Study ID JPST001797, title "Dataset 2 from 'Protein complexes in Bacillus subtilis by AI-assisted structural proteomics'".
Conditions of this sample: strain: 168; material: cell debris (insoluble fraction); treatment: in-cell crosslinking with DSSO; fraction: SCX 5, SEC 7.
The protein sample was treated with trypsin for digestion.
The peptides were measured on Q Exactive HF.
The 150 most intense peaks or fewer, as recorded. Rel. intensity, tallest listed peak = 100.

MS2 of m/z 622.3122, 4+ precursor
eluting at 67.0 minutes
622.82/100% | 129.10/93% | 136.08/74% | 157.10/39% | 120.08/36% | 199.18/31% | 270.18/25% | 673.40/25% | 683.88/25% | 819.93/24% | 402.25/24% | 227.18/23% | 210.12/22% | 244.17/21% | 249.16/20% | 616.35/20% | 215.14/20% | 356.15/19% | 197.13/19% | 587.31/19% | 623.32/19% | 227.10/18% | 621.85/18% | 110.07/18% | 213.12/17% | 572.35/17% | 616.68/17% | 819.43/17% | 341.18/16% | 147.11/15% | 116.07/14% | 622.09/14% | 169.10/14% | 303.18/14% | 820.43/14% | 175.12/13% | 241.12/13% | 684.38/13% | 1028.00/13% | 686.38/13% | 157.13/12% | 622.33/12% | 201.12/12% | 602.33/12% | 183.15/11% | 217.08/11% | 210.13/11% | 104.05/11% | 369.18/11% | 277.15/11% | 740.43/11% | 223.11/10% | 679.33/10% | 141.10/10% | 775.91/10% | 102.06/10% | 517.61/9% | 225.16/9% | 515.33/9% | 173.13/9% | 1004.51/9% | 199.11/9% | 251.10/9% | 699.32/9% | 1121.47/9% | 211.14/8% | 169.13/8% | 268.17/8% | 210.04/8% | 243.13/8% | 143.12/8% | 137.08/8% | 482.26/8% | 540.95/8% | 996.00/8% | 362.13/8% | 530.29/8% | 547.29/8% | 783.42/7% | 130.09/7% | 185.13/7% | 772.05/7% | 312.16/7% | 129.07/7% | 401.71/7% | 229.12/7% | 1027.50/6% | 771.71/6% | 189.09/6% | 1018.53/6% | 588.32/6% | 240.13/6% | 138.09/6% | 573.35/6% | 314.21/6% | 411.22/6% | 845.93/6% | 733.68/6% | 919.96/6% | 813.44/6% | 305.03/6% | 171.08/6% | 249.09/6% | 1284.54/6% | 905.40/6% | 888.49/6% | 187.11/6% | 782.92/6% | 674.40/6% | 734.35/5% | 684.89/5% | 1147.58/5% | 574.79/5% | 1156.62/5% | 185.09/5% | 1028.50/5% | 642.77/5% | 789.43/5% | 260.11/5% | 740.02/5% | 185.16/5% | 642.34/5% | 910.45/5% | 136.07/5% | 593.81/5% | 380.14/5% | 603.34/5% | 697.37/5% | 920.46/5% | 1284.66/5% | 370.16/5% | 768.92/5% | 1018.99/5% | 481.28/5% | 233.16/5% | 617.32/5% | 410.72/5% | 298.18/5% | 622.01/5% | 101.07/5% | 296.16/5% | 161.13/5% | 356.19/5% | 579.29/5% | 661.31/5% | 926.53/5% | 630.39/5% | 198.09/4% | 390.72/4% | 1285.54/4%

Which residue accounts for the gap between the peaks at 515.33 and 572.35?
It works out to 57.02, which fits glycine (G) (residue mass 57.02).

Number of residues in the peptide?
21 residues.

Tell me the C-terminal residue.
R, arginine.

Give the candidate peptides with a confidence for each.
GVIYSEFIDREEDIM[Oxidation]TGIVQR, probability 0.99

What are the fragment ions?
| m/z | ion |
|---|---|
| 101.07 | immonium Q |
| 102.06 | immonium E |
| 104.05 | immonium M |
| 120.08 | immonium F |
| 129.10 | a2 |
| 136.08 | immonium Y |
| 137.08 | immonium Y M+1 |
| 157.10 | b2 |
| 175.12 | y1 |
| 270.18 | b3 |
| 303.18 | y2 |
| 362.13 | internal YSE-18 |
| 380.14 | internal YSE |
| 401.71 | y7-18^2 |
| 402.25 | y3 |
| 410.72 | y7^2 |
| 515.33 | y4 |
| 572.35 | y5 |
| 573.35 | y5 M+1 |
| 673.40 | y6 |
| 674.40 | y6 M+1 |
| 845.93 | y14^2 |
| 910.45 | y15-18^2 |
| 1027.50 | y17^2 |
| 1028.00 | y17^2 M+1 |
| 1028.50 | y17^2 M+2 |

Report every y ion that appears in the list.
y1, y2, y3, y4, y5, y6, y7, y14 and y17.

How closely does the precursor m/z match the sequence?
Theory gives m/z 622.3112; the error is then +1.5 ppm.

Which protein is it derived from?
Transcription termination/antitermination protein NusA (nusA, P32727), residues 124 to 144.

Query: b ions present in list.
b2 and b3.